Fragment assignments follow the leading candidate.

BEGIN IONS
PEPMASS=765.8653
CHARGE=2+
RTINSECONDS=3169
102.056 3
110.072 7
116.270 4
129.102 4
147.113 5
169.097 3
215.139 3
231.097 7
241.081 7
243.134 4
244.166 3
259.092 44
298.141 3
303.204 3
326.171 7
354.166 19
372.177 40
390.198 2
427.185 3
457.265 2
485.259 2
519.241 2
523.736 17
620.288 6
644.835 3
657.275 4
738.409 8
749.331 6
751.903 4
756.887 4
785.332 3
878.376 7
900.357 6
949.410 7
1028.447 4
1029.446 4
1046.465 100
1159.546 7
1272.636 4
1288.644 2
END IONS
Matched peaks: 102.06 a(1)+, 129.10 y(1)-H2O+, 147.11 y(1)+, 169.10 internal PA, 215.14 internal EL-CO, 231.10 a(2)+, 241.08 b(2)-H2O+, 243.13 internal EL, 259.09 b(2)+, 298.14 internal PAE, 354.17 b(3)-H2O+, 372.18 b(3)+, 390.20 y(3)+, 427.19 internal PAEE, 457.27 a(4)+, 485.26 b(4)+, 519.24 y(4)+, 523.74 y(9)++, 620.29 y(5)+, 657.28 internal PAEETE, 749.33 y(6)+, 878.38 y(7)+, 949.41 y(8)+, 1028.45 y(9)-H2O+, 1029.45 y(9)-NH3+, 1046.47 y(9)+, 1159.55 y(10)+, 1272.64 y(11)+
Likeliest peptide: EELLPAEETEQDK
Posterior probability: 99%
Could also be: n/a
Monoisotopic mass: 1529.7097 Da
Explained intensity: 86%
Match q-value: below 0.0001
Neutral mass: 1529.716 Da
Order taken from the database: Q11-D12

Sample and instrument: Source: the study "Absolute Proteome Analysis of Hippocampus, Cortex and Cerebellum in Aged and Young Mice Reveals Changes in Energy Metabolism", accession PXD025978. Sample from Mus musculus. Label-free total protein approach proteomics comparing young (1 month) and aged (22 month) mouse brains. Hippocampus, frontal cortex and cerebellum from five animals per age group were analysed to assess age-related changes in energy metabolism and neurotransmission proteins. Sample details: strain: C57BL/10J; extract: SDS lysate, MED FASP LysC and trypsin digest. The protease used was trypsin. Fragmentation: HCD; instrument: Q Exactive HF.